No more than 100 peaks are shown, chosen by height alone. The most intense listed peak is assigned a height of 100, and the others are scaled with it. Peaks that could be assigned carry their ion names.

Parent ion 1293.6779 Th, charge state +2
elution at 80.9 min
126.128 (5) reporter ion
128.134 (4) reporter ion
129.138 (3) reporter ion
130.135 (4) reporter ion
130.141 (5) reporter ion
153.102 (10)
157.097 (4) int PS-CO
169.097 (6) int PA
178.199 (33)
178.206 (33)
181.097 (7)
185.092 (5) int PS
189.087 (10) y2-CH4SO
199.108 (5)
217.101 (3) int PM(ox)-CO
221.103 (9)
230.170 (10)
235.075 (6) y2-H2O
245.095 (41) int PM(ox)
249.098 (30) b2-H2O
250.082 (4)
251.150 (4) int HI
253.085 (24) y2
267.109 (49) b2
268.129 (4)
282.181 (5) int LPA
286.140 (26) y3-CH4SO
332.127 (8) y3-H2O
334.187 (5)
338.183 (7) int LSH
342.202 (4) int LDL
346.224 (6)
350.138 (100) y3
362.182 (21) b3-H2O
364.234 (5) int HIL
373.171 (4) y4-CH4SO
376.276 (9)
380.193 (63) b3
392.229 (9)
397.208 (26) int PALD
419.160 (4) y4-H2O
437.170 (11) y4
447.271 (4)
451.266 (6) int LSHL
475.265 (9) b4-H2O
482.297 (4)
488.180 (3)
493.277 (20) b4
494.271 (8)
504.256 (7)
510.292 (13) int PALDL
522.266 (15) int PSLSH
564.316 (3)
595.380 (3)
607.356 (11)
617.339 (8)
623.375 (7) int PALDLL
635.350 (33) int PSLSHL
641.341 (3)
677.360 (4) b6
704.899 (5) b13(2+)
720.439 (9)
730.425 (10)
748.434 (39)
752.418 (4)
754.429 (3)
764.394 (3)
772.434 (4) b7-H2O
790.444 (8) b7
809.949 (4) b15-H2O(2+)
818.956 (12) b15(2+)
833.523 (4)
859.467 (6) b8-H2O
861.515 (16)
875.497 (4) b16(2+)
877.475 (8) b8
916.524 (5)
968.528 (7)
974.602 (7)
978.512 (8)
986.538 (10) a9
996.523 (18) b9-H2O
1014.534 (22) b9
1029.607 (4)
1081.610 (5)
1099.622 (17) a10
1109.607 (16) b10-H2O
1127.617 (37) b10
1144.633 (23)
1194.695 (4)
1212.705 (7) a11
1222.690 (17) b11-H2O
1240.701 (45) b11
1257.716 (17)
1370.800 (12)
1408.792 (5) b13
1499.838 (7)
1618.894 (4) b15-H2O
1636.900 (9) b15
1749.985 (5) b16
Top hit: EHILPSLSHLLPALDLLEASSPM(ox)S - high, 99%
Mods: oxidation on M23
Formula: C115H188N28O37S
Calculated mass: 2585.3411 Da
Mass error: +0.1 ppm
Measured neutral mass: 2585.341 Da
Stretches of unproven order: E1-H2, P5-S6, P12-A13, L14-D15, L17-S20, M23-S24

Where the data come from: The biological material was derived from Mus musculus. Recorded for this sample: run type: fraction series; material: liver; genotype: Hlcs floxed; time: 24 h fasted; tmt mix: eGFP-injected control and iCre-injected Hlcs liver knockout; fraction: 8. Digested with trypsin. The fragmentation method was HCD, and the measurements were made on Orbitrap Fusion Lumos.